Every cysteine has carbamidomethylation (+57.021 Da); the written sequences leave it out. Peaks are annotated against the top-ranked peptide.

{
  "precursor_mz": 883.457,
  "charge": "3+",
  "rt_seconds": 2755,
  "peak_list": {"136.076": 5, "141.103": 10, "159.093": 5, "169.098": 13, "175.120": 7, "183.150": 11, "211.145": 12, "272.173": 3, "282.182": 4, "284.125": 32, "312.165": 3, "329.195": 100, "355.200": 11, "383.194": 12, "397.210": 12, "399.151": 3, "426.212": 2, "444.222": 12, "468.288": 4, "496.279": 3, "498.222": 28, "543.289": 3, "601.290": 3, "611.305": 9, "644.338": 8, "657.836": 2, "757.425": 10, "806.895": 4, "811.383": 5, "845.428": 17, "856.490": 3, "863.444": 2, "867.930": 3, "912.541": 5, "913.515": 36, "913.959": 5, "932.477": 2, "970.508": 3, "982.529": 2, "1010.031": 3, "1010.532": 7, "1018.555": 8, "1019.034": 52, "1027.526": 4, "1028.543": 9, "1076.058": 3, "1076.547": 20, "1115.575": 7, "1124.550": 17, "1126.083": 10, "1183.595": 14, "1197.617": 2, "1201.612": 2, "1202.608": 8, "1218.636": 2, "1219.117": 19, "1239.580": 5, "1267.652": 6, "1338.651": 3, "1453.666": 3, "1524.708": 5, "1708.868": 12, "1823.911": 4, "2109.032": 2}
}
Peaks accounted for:
y(1): 175.12
y(2): 272.17
y(3): 329.20
b(2): 211.15
b(3): 282.18
b(4): 397.21
b(5): 496.28
b(6): 611.31
y(3)-NH3: 312.17
y(4)-NH3: 426.21
y(17)-H2O: 1708.87
y(20)-H2O^2: 1010.53
a(2): 183.15
int(PAD): 284.13
int(PADV): 383.19
int(PADVD): 498.22
Best candidate: IPADVDPLTITSSLSSDGVLTVNGPR with an aluminium ion in place of three protons (+23.958 Da) (unlocalised)
Reliability: tentative, 40%
Measured neutral mass: 2647.349 Da

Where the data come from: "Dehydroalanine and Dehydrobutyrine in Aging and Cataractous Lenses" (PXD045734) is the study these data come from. Sample source (organism): Homo sapiens. The sample: material: lens fiber cells; extract: urea-insoluble fraction. enzyme=trypsin. Mass spectrometer: Q Exactive. Fragmentation method: HCD.